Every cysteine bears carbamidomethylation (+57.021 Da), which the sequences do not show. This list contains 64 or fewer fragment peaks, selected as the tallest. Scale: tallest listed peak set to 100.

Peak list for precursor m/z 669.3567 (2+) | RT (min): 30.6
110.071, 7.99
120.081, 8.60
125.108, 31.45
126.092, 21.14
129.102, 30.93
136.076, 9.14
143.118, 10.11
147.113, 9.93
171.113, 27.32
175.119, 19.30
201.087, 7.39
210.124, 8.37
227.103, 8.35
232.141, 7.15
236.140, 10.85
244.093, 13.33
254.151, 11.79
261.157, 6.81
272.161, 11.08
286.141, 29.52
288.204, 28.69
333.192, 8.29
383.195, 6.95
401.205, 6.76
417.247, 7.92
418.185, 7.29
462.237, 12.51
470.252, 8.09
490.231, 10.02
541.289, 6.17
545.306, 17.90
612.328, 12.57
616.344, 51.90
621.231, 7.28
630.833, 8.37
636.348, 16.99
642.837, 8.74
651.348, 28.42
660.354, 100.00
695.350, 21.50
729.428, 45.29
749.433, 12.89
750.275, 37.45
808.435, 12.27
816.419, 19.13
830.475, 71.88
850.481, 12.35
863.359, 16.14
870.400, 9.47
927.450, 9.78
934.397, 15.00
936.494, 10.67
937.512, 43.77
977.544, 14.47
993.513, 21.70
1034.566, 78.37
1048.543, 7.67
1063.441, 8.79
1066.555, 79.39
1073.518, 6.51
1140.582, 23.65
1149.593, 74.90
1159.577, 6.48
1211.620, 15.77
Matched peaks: 175.119 is y1 +R | 232.141 is y2 +G | 636.348 is y5 +YQI | 749.433 is y6 +L | 850.481 is y7 +T | 937.512 is y8 +S | 1066.555 is y9 +E | 272.161 is b2 +[Acetyl]-TK | 401.205 is b3 +E | 1048.543 is y9-18 | 254.151 is b2-18 | 383.195 is b3-18 | 286.141 is b5-18(2+) | 660.354 is precursor-18(2+) | 462.237 is int. YQIG | 136.076 is Y immonium
Leading candidate: [Acetyl]-TKESTLYQIGR, probability 0.85; else TK[Acetyl]ESTLYQIGR, probability 0.05
Same sequence; the site is what is uncertain.
Modifications: acetylation on the N-terminus; Calculated mass: 1336.6987 Da; Precursor error: +0.1 ppm; Measured neutral mass: 1336.699 Da; Order taken from the database: T1-K2, Y7-I9

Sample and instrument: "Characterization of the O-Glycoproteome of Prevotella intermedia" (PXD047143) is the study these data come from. The sample originates from Prevotella intermedia ATCC 25611 = DSM 20706. Recorded for this sample: strain: ATCC 25611. Protein digestion was performed with trypsin. Acquisition details: instrument Orbitrap Fusion Lumos, fragmentation HCD.